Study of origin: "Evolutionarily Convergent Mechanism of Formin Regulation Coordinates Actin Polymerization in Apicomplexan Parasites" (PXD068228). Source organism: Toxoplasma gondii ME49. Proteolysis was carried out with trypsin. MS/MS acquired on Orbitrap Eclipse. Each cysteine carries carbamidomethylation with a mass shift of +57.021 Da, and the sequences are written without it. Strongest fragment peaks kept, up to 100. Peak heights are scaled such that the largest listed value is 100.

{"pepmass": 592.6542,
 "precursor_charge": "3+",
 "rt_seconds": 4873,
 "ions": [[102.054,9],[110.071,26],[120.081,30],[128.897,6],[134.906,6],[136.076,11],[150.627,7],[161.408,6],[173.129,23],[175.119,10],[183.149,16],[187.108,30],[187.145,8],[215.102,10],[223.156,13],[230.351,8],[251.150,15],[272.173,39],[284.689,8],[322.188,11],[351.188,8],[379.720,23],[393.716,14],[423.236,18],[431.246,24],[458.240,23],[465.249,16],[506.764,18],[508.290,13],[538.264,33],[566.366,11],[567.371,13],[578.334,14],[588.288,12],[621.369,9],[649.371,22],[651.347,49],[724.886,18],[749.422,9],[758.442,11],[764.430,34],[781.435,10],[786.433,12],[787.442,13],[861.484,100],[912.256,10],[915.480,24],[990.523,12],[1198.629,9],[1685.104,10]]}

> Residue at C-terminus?
R, that is, arginine.

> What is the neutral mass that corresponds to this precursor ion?
1774.941 Da, obtained as 3 × (m/z − 1.00728).

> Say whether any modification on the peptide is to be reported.
Negative.

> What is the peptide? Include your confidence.
DVLHIAHEPLLDTFR
Conf.: 99%

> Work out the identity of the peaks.
y7 861.484, y5 651.347, y6 764.430, y4 538.264, immonium F 120.081, a2 187.108, immonium H 110.071, b8 915.480, y7++ 431.246, b8++ 458.240, b6 649.371, y3 423.236, b9++ 506.764, y12++ 724.886, b4 465.249, internal-LH 251.150, b7++ 393.716, b5 578.334, internal-LH-CO 223.156, y8 990.523, b7 786.433, y2 322.188, b2 215.102, y13++ 781.435, y1 175.119, a6 621.369, y10 1198.629, immonium E 102.054